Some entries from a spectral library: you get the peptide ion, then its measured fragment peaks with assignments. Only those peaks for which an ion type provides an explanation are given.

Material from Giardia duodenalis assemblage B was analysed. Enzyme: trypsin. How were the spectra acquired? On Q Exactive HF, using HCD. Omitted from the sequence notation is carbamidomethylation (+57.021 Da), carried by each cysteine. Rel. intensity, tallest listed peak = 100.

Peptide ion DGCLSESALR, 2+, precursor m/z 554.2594
(86.0970, 100) = imm(L/I)
(133.0429, 26) = imm(C(cam))
(175.1185, 11) = y1
(333.0868, 18) = b3
(446.2699, 7) = y4
(575.3141, 8) = y5
(662.3456, 33) = y6
(775.4309, 17) = y7
Conf.: very high, 99%

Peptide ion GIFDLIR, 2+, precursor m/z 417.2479
(86.0971, 55) = imm(L/I)
(120.0811, 46) = imm(F)
(143.1180, 100) = a2
(158.0920, 2) = y1-NH3
(171.1130, 15) = b2
(175.1190, 18) = y1
(199.1805, 4) = int LI-CO
(227.1753, 2) = int LI
(229.1184, 2) = int DL
(235.1079, 3) = int FD-CO
(263.1014, 6) = int FD
(271.1763, 3) = y2-NH3
(288.2025, 4) = y2
(376.1865, 5) = int IFD
(401.2875, 25) = y3
(408.2388, 2) = precursor-H2O²⁺
(516.3140, 21) = y4
(646.3528, 2) = y5-NH3
(663.3831, 36) = y5
Conf.: very high, 98%

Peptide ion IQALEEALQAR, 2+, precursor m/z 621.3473
(86.0970, 100) = imm(L/I)
(101.0712, 10) = imm(Q)
(102.0552, 13) = imm(E)
(175.1190, 16) = y1
(225.1227, 9) = b2-NH3
(242.1499, 35) = b2
(313.1858, 18) = b3
(555.8044, 7) = y10-H2O²⁺
(558.3348, 7) = y5
(687.3804, 11) = y6
(816.4222, 17) = y7
(929.5012, 17) = y8
(1000.5399, 39) = y9
Conf.: very high, 99%

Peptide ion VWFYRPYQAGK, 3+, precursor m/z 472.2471
(120.0809, 35) = imm(F)
(129.1023, 57) = y1-H2O
(130.0862, 19) = y1-NH3
(136.0755, 18) = imm(Y)
(147.1123, 27) = y1
(159.0912, 30) = imm(W)
(186.1232, 8) = y2-H2O
(204.1337, 39) = y2
(258.1598, 37) = a2
(275.1709, 18) = y3
(286.1551, 22) = b2
(467.2410, 13) = int FYR
(491.7597, 18) = y8²⁺
(556.7849, 7) = y9-NH3²⁺
(565.2928, 100) = y9²⁺
(649.8188, 11) = y10-NH3²⁺
(658.3298, 33) = y10²⁺
(663.3438, 13) = y6
(982.5048, 11) = y8
Conf.: very high, 99%

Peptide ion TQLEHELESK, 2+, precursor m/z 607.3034
(84.0814, 41) = imm(K-NH3)
(86.0966, 16) = imm(L/I)
(110.0714, 12) = imm(H)
(129.1024, 80) = y1-H2O
(130.0863, 38) = y1-NH3
(147.1127, 60) = y1
(212.1027, 22) = b2-H2O
(230.1135, 100) = b2
(234.1444, 59) = y2
(343.1972, 12) = b3
(476.2707, 14) = y4
(509.2351, 16) = int LEHE
(547.7758, 13) = y9-H2O²⁺
(598.3058, 14) = precursor-H2O²⁺
(742.3723, 31) = y6
(871.4124, 26) = y7
(980.4710, 11) = b8
Conf.: high, 90%

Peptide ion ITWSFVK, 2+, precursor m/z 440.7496
(72.0815, 7) = imm(V)
(74.0608, 7) = imm(T)
(84.0813, 4) = imm(K-NH3)
(86.0971, 100) = imm(L/I)
(120.0810, 6) = imm(F)
(129.1027, 5) = y1-H2O
(130.0869, 3) = y1-NH3
(147.1125, 5) = y1
(159.0914, 7) = imm(W)
(187.1441, 17) = a2
(215.1393, 6) = b2
(246.1810, 4) = y2
(288.1345, 3) = int TW
(393.2502, 3) = y3
(403.1768, 5) = int WSF-H2O
(421.1876, 3) = int WSF
(480.2813, 7) = y4
(666.3615, 11) = y5
(767.4105, 7) = y6
Conf.: very high, 99%